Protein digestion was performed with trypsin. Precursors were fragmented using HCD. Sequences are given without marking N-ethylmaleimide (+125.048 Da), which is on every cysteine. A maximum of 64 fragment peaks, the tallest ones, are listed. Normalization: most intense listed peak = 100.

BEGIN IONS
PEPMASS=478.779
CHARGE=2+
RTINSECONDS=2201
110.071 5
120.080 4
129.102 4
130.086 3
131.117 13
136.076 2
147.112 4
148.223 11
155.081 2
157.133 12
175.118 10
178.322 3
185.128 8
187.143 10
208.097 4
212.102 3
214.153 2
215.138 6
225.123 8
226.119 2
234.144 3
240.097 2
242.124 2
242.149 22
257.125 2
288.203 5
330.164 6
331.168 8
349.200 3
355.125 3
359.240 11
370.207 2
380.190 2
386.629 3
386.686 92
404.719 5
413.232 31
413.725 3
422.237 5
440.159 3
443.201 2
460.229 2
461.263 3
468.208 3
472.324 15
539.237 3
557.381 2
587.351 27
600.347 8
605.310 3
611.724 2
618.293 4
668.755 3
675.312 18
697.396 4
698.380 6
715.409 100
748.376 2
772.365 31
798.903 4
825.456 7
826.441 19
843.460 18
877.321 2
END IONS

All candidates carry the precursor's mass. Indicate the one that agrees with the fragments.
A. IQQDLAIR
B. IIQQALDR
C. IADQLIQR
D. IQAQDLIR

Answer: A, IQQDLAIR. Matched b and y ion counts: 10 for A, 3 for B, 4 for C and 6 for D.

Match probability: 0.99
Peak labels: 157.133: internal-LA-28, 175.118: y1, 185.128: internal-LA, 214.153: a2, 225.123: b2-17, 242.149: b2, 257.125: internal-QQ, 288.203: y2, 349.200: y6-18^2+, 359.240: y3, 370.207: b3, 413.232: y7-18^2+, 413.725: y7-17^2+, 422.237: y7^2+, 468.208: b4-17, 472.324: y4, 587.351: y5, 697.396: y6-18, 698.380: y6-17, 715.409: y6, 825.456: y7-18, 826.441: y7-17, 843.460: y7